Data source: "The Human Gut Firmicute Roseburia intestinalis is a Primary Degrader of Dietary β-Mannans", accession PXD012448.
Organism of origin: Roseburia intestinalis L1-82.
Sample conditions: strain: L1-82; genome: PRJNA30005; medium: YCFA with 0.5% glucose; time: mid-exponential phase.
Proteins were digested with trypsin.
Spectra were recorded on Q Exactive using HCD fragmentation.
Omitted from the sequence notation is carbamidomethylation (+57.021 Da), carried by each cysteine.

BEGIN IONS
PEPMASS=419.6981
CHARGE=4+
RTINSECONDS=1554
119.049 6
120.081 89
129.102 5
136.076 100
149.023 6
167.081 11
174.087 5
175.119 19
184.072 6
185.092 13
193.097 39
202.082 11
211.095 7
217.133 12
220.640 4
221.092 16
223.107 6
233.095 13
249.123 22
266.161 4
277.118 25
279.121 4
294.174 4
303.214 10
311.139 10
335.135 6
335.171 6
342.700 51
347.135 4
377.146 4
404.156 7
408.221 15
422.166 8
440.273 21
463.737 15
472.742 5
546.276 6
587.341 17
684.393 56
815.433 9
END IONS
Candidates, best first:
#1 GYNSYFEMPFHKR, probability 0.99
PTMs: none; Theoretical neutral mass: 1674.7613 Da; Error: +1.2 ppm; Explained intensity: 86%; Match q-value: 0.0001; Measured neutral mass: 1674.763 Da
Annotation:
175.119	y1
303.214	y2
440.273	y3
220.640	y3++
587.341	y4
294.174	y4++
684.393	y5
342.700	y5++
815.433	y6
408.221	y6++
472.742	y7++
546.276	y8++
221.092	b2
335.135	b3
422.166	b4
463.737	y7-H2O++
404.156	b4-H2O
193.097	a2
174.087	NS-CO internal
184.072	NS-H2O internal
202.082	NS internal
249.123	FE-CO internal
266.161	HK internal
277.118	FE internal
311.139	YF internal
120.081	imm(F)
136.076	imm(Y)